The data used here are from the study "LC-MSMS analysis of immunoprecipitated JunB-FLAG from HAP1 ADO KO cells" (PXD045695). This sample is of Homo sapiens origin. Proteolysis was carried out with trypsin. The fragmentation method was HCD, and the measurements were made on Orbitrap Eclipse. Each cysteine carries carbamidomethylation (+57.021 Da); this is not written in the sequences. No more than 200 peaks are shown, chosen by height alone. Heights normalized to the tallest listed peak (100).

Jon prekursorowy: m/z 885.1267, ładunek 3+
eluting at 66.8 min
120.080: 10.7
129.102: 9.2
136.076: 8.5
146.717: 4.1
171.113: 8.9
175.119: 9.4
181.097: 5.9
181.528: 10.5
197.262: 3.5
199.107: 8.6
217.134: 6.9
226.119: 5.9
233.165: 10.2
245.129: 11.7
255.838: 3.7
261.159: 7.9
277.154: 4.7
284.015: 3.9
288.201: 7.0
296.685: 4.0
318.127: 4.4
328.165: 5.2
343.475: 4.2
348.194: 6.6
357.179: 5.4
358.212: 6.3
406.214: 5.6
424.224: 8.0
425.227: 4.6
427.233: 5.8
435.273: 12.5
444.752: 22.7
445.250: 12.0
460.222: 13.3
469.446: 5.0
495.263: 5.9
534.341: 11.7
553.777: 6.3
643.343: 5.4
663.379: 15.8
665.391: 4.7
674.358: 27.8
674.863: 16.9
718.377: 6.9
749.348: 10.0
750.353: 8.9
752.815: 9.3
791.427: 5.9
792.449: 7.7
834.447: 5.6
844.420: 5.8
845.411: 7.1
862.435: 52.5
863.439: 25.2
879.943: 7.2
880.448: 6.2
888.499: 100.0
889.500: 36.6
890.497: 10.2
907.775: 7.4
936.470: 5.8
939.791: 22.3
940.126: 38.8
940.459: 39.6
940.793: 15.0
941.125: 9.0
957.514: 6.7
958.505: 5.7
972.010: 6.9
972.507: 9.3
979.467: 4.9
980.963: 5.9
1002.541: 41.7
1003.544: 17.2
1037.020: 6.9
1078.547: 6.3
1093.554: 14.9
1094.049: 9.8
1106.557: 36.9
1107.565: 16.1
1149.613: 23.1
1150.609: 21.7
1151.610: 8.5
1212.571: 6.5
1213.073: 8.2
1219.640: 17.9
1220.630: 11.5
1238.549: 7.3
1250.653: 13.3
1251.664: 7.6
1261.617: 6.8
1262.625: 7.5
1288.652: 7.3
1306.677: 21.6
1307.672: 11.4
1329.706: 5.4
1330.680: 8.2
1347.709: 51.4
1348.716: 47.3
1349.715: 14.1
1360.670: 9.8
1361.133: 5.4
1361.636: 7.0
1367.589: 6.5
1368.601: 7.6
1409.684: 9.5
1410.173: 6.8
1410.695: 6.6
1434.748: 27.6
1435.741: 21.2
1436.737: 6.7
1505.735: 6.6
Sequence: KNYVEDIPFLSPTFNPQEVFIR
Match probability: 0.99
Monoisotopic mass: 2652.3588 Da
Cleavages seen: 15 of 21
Protein: Lysophosphatidic acid phosphatase type 6 (ACP6, Q9NPH0)
Position in protein: 141-162
Neutral mass: 2652.358 Da
Order not fixed by the main ion series: K1-Y3, V4-D6, P8-F9, P16-Q17
Ions assigned:
| m/z | ion |
|---|---|
| 120.080 | F immonium |
| 136.076 | Y immonium |
| 171.113 | PT-CO internal |
| 175.119 | y1 |
| 181.097 | PT-H2O internal |
| 199.107 | PT internal |
| 217.134 | PF-CO internal |
| 226.119 | b2-NH3 |
| 233.165 | FL-CO internal |
| 245.129 | PF internal |
| 261.159 | FL internal |
| 288.201 | y2 |
| 348.194 | FLS internal |
| 357.179 | QEV internal |
| 358.212 | IPF internal |
| 406.214 | b3 |
| 435.273 | y3 |
| 444.752 | y7 2+ |
| 445.250 | y7 2+ isotope |
| 460.222 | PTFN internal |
| 534.341 | y4 |
| 553.777 | b9 2+ |
| 643.343 | PFLSPT internal |
| 663.379 | y5 |
| 674.358 | y11 2+ |
| 674.863 | y11 2+ isotope |
| 749.348 | b6 |
| 750.353 | b6 isotope |
| 844.420 | b7-H2O |
| 845.411 | b7-NH3 |
| 862.435 | b7 |
| 863.439 | b7 isotope |
| 888.499 | y7 |
| 889.500 | y7 isotope |
| 890.497 | y7 2nd isotope |
| 1002.541 | y8 |
| 1003.544 | y8 isotope |
| 1106.557 | b9 |
| 1107.565 | b9 isotope |
| 1149.613 | y9 |
| 1150.609 | y9 isotope |
| 1151.610 | y9 2nd isotope |
| 1219.640 | b10 |
| 1250.653 | y10 |
| 1251.664 | y10 isotope |
| 1288.652 | b11-H2O |
| 1306.677 | b11 |
| 1307.672 | b11 isotope |
| 1329.706 | y11-H2O |
| 1330.680 | y11-NH3 |
| 1347.709 | y11 |
| 1348.716 | y11 isotope |
| 1349.715 | y11 2nd isotope |
| 1434.748 | y12 |
| 1435.741 | y12 isotope |
| 1436.737 | y12 2nd isotope |